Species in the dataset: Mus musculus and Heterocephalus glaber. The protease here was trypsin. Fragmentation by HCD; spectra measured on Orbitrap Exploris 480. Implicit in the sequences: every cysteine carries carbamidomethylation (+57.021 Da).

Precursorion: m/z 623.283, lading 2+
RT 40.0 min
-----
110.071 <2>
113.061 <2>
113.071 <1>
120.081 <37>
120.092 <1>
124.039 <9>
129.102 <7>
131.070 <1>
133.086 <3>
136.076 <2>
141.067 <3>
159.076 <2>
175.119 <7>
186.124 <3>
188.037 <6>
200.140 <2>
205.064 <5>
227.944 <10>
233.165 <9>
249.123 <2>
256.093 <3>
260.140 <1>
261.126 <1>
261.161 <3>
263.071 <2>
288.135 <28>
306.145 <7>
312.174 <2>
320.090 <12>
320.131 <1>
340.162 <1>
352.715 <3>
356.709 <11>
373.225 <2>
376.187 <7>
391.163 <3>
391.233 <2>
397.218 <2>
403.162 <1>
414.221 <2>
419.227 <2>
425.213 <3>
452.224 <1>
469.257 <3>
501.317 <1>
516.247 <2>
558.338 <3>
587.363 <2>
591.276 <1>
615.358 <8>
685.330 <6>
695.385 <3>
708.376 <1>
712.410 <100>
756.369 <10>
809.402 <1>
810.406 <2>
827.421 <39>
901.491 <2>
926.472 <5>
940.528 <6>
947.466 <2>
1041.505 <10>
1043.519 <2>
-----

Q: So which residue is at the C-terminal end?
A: R (arginine).

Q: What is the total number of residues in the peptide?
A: The peptide is 11 residues long.

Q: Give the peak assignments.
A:
175.119 y1 +R
469.257 y3 +FF
685.330 y5 +SE
756.369 y6 +A
926.472 y8 +VA
1041.505 y9 +D
205.064 b2 +GM(ox)
320.090 b3 +D
452.224 y3-NH3
141.067 b2-CH4SO
256.093 b3-CH4SO
120.081 immonium F

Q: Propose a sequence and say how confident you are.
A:
#1 GM(ox)DVAASEFFR 0.99